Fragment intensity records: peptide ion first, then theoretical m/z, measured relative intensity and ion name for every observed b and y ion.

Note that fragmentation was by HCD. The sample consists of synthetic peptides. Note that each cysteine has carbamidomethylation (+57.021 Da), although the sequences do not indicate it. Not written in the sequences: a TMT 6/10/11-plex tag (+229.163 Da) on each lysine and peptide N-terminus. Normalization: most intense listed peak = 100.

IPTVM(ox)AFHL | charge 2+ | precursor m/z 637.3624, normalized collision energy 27
Mz 269.161 Int 82 y2
Mz 343.254 Int 56 b1
Mz 416.229 Int 12 y3
Mz 487.266 Int 6 y4
Mz 571.815 Int 100 b8²⁺
Mz 634.302 Int 3 y5
Mz 640.423 Int 9 b4
Mz 787.459 Int 6 b5
Mz 858.496 Int 18 b6
Mz 931.471 Int 38 y8
Mz 1005.564 Int 56 b7

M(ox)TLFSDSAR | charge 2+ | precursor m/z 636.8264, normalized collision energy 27
Mz 175.119 Int 21 y1
Mz 246.156 Int 2 y2
Mz 333.188 Int 100 y3
Mz 377.206 Int 9 b1
Mz 448.215 Int 1 y4
Mz 478.253 Int 3 b2
Mz 535.247 Int 2 y5
Mz 682.315 Int 2 y6
Mz 738.406 Int 3 b4
Mz 795.400 Int 6 y7
Mz 896.447 Int 5 y8
Mz 940.465 Int 14 b6
Mz 1098.534 Int 3 b8

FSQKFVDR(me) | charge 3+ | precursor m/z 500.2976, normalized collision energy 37
Mz 189.135 Int 100 y1
Mz 304.162 Int 4 y2
Mz 377.239 Int 11 b1
Mz 403.230 Int 4 y3
Mz 464.271 Int 4 b2
Mz 475.297 Int 21 b4²⁺
Mz 518.311 Int 4 y6²⁺
Mz 548.831 Int 18 b5²⁺
Mz 550.298 Int 7 y4
Mz 561.827 Int 14 y7²⁺
Mz 592.329 Int 5 b3
Mz 598.366 Int 8 b6²⁺
Mz 655.879 Int 38 b7²⁺

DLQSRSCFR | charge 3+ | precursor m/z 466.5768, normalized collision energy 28
Mz 175.119 Int 26 y1
Mz 285.129 Int 4 y4²⁺
Mz 322.187 Int 7 y2
Mz 345.197 Int 52 b1
Mz 363.179 Int 2 y5²⁺
Mz 406.695 Int 6 y6²⁺
Mz 415.240 Int 21 b5²⁺
Mz 458.281 Int 25 b2
Mz 458.756 Int 4 b6²⁺
Mz 470.725 Int 3 y7²⁺
Mz 482.218 Int 10 y3
Mz 527.267 Int 100 y8²⁺
Mz 538.771 Int 30 b7²⁺
Mz 569.250 Int 31 y4
Mz 586.340 Int 15 b3
Mz 612.306 Int 32 b8²⁺
Mz 673.372 Int 3 b4

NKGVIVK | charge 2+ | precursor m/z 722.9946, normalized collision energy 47
Mz 344.213 Int 44 b1
Mz 376.276 Int 100 y1
Mz 429.284 Int 18 b4²⁺
Mz 475.344 Int 40 y2
Mz 485.826 Int 9 b5²⁺
Mz 588.428 Int 22 y3
Mz 701.471 Int 37 b2
Mz 744.518 Int 25 y5
Mz 758.492 Int 63 b3
Mz 857.561 Int 73 b4
Mz 970.645 Int 32 b5
Mz 1069.713 Int 19 b6

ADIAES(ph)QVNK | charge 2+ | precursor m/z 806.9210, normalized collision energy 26
Mz 301.207 Int 19 b1
Mz 376.276 Int 41 y1
Mz 416.234 Int 100 b2
Mz 490.319 Int 35 y2
Mz 529.318 Int 37 b3
Mz 589.387 Int 16 y3
Mz 600.355 Int 34 b4
Mz 717.446 Int 25 y4
Mz 729.398 Int 30 b5
Mz 1084.524 Int 5 y7
Mz 1123.523 Int 5 b8
Mz 1197.608 Int 8 y8
Mz 1237.566 Int 4 b9

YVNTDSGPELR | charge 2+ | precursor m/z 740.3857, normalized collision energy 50
Mz 175.119 Int 100 y1
Mz 288.203 Int 72 y2
Mz 393.234 Int 70 b1
Mz 437.717 Int 1 y8²⁺
Mz 492.302 Int 21 b2
Mz 514.298 Int 5 y4
Mz 571.320 Int 5 y5
Mz 606.345 Int 16 b3
Mz 658.352 Int 22 y6
Mz 707.393 Int 4 b4
Mz 773.379 Int 1 y7
Mz 822.419 Int 13 b5
Mz 909.452 Int 4 b6
Mz 966.473 Int 4 b7

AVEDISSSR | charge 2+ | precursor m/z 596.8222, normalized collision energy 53
Mz 175.119 Int 85 y1
Mz 262.151 Int 19 y2
Mz 301.207 Int 94 b1
Mz 349.183 Int 10 y3
Mz 400.276 Int 42 b2
Mz 436.215 Int 10 y4
Mz 529.318 Int 32 b3
Mz 549.299 Int 41 y5
Mz 644.345 Int 100 b4
Mz 664.326 Int 5 y6
Mz 757.429 Int 4 b5
Mz 793.369 Int 1 y7
Mz 844.461 Int 1 b6
Mz 892.437 Int 1 y8

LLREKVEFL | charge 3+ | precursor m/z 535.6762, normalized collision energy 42
Mz 132.102 Int 54 y1
Mz 279.170 Int 83 y2
Mz 306.723 Int 33 b3²⁺
Mz 343.254 Int 100 b1
Mz 371.245 Int 12 b4²⁺
Mz 456.338 Int 75 b2
Mz 575.345 Int 17 y7²⁺
Mz 631.887 Int 46 y8²⁺
Mz 663.929 Int 29 b7²⁺
Mz 741.482 Int 38 b4
Mz 993.582 Int 17 y6